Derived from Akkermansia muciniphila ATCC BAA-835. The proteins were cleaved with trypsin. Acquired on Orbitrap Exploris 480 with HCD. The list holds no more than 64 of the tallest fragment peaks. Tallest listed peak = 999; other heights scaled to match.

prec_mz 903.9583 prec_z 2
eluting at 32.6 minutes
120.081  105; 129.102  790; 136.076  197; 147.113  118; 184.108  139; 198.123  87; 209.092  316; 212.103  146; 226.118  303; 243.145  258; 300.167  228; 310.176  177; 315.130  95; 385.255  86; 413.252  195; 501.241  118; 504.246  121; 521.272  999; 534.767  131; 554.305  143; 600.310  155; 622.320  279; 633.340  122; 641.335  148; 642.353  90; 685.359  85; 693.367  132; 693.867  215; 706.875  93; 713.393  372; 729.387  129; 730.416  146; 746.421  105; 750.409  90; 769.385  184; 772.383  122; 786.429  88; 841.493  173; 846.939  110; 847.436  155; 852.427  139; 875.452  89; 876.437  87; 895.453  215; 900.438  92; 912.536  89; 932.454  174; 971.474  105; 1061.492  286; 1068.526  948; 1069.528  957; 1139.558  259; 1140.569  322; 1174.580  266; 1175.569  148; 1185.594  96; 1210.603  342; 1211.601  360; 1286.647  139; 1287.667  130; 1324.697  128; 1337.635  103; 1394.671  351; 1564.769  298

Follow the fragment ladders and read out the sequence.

The neutral mass of the precursor (m/z 903.9583, 2+) is 1805.902 Da.

y ladder, starting at 19.018 for water plus a proton, read from the C-terminus:
y1 147.113: +128.095 = K
y2 310.176: +163.063 = Y
y4 521.272: +211.096 = a gap (could be N + P, in either order)
y5 622.320: +101.048 = T
y6 769.385: +147.065 = F
y7 932.454: +163.069 = Y
y8 1061.492: +129.038 = E
y9 1174.580: +113.088 = L/I
y10 1337.635: +163.055 = Y
y11 1394.671: +57.036 = G
y13 1564.769: +170.098 = a gap (could be A + V, or G + L/I, in either order)
From the final y ion to the whole peptide (MH+): 242.14 = a gap (could be E + L/I, or K + N, in either order)

From the N-terminus, the b series, with one proton (1.007) as its origin:
b2 243.145: +242.138 = a gap (could be E + L/I, or K + N, in either order)
b3 300.167: +57.022 = G
b4 413.252: +113.085 = L/I
b6 633.340: +220.088 = a gap (could be G + Y, in either order)
b7 746.421: +113.081 = L/I
b8 875.452: +129.031 = E
b10 1185.594: +310.142 = a gap (could be F + Y, in either order)
b11 1286.647: +101.053 = T

Result: <242.138>GLGYLEYFT<211.096>YK, incomplete where a mass is shown. L stands for leucine or isoleucine, which have the same mass.

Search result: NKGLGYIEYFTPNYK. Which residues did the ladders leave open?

The gap of 242.138 is NK, calculated 242.138.
The gap of 211.096 is PN, calculated 211.096.
Peptide mass: 1805.899 Da (calculated).

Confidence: 0.99
Peak assignments:
120.081: immonium F
129.102: y1-H2O+
136.076: immonium Y
147.113: y1+
184.108: internal PN-CO
212.103: internal PN
226.118: b2-NH3+
243.145: b2+
300.167: b3+
310.176: y2+
385.255: a4+
413.252: b4+
504.246: y4-NH3+
521.272: y4+
622.320: y5+
633.340: b6+
729.387: b7-NH3+
746.421: b7+
769.385: y6+
846.939: y14++
847.436: y14++ isotope
875.452: b8+
895.453: p-NH3++
932.454: y7+
1061.492: y8+
1174.580: y9+
1185.594: b10+
1286.647: b11+
1337.635: y10+
1394.671: y11+
1564.769: y13+
Probably mixed in: AGRTDVLKVMNEAIAAPAQMSPNAPR, charge 3, m/z 903.47; its peaks: b5+ 501.241, y5+ 554.305, b6+ 600.310, y6+ 641.335, b7+ 713.393, y7+ 772.383, b8+ 841.493, y8+ 900.438, y9+ 971.474, y10+ 1068.526, y11+ 1139.558, y12+ 1210.603